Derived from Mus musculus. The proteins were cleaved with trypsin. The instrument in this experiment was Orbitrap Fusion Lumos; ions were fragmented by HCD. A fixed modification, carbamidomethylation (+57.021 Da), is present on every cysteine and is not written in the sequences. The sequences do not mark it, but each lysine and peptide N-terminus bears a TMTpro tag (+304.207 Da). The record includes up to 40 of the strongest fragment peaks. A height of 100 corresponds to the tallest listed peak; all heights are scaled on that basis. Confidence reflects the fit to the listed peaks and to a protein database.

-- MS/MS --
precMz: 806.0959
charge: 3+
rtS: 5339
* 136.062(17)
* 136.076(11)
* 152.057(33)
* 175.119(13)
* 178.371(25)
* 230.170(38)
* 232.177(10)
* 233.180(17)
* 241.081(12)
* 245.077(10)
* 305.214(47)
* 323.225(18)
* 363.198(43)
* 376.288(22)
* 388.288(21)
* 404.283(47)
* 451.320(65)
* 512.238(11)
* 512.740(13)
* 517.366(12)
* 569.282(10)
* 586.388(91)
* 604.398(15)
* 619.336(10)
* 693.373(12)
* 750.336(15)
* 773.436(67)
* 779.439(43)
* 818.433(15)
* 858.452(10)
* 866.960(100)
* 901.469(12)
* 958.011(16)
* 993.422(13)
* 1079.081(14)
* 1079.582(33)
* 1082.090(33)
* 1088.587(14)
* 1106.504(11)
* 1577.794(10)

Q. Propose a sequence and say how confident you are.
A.
1. VLS[Phospho]PPKLNEANSDTSR (almost certain, 99%)

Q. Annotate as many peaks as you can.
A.
866.960  y13^2
586.388  b3-H3PO4
773.436  prec-H3PO4^3
305.214  whole tag
404.283  b1
363.198  y3
376.288  a1
958.011  y15-H3PO4^2
818.433  y12^2
750.336  y7
175.119  y1
993.422  y9
517.366  b2
901.469  y14-H3PO4^2
1106.504  y10
858.452  y13-NH3^2